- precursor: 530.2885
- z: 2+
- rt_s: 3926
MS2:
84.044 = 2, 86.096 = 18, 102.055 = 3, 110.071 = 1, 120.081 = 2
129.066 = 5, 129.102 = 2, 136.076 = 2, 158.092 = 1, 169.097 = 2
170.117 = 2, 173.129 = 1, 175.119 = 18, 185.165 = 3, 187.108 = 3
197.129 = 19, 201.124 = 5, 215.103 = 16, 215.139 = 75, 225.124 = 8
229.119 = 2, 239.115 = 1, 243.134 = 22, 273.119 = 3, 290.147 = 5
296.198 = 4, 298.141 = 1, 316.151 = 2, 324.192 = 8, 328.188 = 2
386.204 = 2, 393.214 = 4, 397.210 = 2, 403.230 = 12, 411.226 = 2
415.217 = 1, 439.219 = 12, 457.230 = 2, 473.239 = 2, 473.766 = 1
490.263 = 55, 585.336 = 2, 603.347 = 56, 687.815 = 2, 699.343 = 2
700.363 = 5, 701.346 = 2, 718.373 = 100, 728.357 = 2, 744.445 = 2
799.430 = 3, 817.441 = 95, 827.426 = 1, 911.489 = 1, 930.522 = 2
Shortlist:
1) EIVDLSLDR (confidence 0.99)
Matched intensity: 90%; Bonds covered: 8 of 8; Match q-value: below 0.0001; Protein's organism: Toxoplasma gondii; Observed mass: 1058.562 Da
Matched peaks: 175.119 is y1+, 290.147 is y2+, 403.230 is y3+, 490.263 is y4+, 603.347 is y5+, 718.373 is y6+, 817.441 is y7+, 930.522 is y8+, 243.134 is b2+, 457.230 is b4+, 158.092 is y1-NH3+, 273.119 is y2-NH3+, 386.204 is y3-NH3+, 473.239 is y4-NH3+, 585.336 is y5-H2O+, 700.363 is y6-H2O+, 701.346 is y6-NH3+, 799.430 is y7-H2O+, 225.124 is b2-H2O+, 324.192 is b3-H2O+, 439.219 is b4-H2O+, 102.055 is a1+, 215.139 is a2+, 173.129 is int(LS-CO), 187.108 is int(VD-CO), 201.124 is int(LS), 215.103 is int(VD), 229.119 is int(DL), 298.141 is int(DLS-H2O), 316.151 is int(DLS), 328.188 is int(IVD), 415.217 is int(VDLS), 84.044 is imm E-H2O, 86.096 is imm L/I

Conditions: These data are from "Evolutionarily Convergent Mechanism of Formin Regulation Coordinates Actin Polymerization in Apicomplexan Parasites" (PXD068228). Sample origin: Toxoplasma gondii ME49. Proteolysis was carried out with trypsin. Instrument of acquisition: Orbitrap Eclipse.